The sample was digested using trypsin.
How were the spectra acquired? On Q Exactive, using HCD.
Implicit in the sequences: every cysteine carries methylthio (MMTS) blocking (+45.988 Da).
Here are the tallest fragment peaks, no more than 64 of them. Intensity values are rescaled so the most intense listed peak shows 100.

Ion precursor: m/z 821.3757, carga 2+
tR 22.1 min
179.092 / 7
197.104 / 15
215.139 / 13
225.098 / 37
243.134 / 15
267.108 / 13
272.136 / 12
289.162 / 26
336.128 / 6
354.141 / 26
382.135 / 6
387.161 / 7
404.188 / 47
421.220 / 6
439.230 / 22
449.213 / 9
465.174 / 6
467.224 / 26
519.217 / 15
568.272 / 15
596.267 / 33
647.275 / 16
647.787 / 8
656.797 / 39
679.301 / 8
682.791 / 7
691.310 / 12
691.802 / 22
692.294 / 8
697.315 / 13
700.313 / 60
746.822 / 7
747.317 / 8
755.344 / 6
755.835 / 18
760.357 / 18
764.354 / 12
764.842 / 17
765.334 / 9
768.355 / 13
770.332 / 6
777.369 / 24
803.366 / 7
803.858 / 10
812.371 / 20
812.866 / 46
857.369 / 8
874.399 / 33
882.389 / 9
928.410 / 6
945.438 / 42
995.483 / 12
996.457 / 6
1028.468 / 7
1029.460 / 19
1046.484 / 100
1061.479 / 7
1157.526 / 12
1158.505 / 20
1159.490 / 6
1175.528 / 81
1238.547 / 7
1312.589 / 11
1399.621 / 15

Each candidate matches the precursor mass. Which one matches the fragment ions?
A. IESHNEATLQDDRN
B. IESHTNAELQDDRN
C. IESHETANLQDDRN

Choose C, IESHETANLQDDRN. Matched b and y ions by option: 18 for A, 18 for B and 22 for C.

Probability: 0.99
What each peak is: 197.104: int SH-CO, 215.139: a2, 225.098: int SH, 243.134: b2, 267.108: int HE, 272.136: y2-NH3, 289.162: y2, 336.128: int ESH-H2O, 354.141: int ESH, 387.161: y3-NH3, 404.188: y3, 439.230: a4, 449.213: b4-H2O, 467.224: b4, 519.217: y4, 568.272: a5, 596.267: b5, 647.275: y5, 647.787: y11-H2O 2+, 656.797: y11 2+, 679.301: b6-H2O, 691.310: y12-H2O 2+, 691.802: y12-NH3 2+, 697.315: b6, 700.313: y12 2+, 755.344: b13 2+, 755.835: y13-H2O 2+, 760.357: y6, 764.842: y13 2+, 768.355: b7, 812.371: prec-H2O 2+, 812.866: prec-NH3 2+, 857.369: y7-NH3, 874.399: y7, 882.389: b8, 928.410: y8-NH3, 945.438: y8, 995.483: b9, 1028.468: y9-H2O, 1029.460: y9-NH3, 1046.484: y9, 1157.526: y10-H2O, 1158.505: y10-NH3, 1175.528: y10, 1312.589: y11, 1399.621: y12